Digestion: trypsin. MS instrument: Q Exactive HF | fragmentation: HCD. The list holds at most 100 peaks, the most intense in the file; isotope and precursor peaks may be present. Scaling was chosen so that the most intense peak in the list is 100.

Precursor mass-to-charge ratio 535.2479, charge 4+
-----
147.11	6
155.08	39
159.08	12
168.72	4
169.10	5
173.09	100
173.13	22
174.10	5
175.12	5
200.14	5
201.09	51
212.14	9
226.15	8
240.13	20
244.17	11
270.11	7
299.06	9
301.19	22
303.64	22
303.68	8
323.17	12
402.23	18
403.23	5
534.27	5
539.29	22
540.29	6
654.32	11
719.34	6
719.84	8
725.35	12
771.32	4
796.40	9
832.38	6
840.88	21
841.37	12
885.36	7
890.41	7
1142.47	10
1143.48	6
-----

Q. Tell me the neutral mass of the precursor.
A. Computed: 2136.962 Da. Method: (m/z − 1.00728) × 4.

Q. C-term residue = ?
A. Lysine (K).

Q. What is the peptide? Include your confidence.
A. AEGTVNEGRPESDAADHTGPK
Certainty: near certain, 99%
Lower-ranked matches: none in contention

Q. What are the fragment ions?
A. 147.11 is y1, 155.08 is int GP, 159.08 is int GT, 173.09 is a2, 174.10 is a2 13C, 201.09 is b2, 226.15 is y2-H2O, 244.17 is y2, 301.19 is y3, 402.23 is y4, 403.23 is y4 13C, 539.29 is y5, 540.29 is y5 13C, 654.32 is y6, 719.34 is y14++, 719.84 is y14++ 13C, 725.35 is y7, 796.40 is y8, 832.38 is y16-NH3++, 840.88 is y16++, 890.41 is y17++